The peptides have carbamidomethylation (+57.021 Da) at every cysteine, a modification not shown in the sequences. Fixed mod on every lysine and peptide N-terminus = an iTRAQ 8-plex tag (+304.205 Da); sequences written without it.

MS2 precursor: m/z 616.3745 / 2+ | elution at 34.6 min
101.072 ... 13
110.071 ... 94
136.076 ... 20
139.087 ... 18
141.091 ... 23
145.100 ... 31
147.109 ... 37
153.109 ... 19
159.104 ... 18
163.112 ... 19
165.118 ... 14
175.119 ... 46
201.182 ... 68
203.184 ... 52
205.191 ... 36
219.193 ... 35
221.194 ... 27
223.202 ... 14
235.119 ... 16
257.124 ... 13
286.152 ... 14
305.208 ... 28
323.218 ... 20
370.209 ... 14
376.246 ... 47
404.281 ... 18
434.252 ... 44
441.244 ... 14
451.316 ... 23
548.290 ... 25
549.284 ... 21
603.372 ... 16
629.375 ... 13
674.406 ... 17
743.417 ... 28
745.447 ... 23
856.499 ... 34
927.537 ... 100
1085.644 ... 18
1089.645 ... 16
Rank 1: AINAALAQR
ID confidence: 99%
Monoisotopic mass: 1230.7351 Da | Error: -0.5 ppm | Bonds covered: 6 of 8 | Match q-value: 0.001 | Protein match: Transcription initiation factor IIA subunit 2 (GTF2A2, A0A8C2QWR1) | Protein positions: 43-51 | Residues the ladder does not order: L6-Q8
Peak assignments: 175.12 y1; 629.38 y6; 743.42 y7; 856.50 y8; 376.25 b1; 603.37 b3; 674.41 b4; 745.45 b5; 286.15 y2-NH3; 257.12 internal-NAA; 370.21 internal-INAA; 101.07 Q immonium

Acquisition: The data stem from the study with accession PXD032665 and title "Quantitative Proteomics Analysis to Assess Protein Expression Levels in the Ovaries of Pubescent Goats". The sample material stems from Capra hircus. Experimental condition: strain: Anhui white goat; material: ovary; itraq mix: prepubertal and pubertal ovaries. The peptides come from proteins digested with trypsin. Recorded on Q Exactive HF.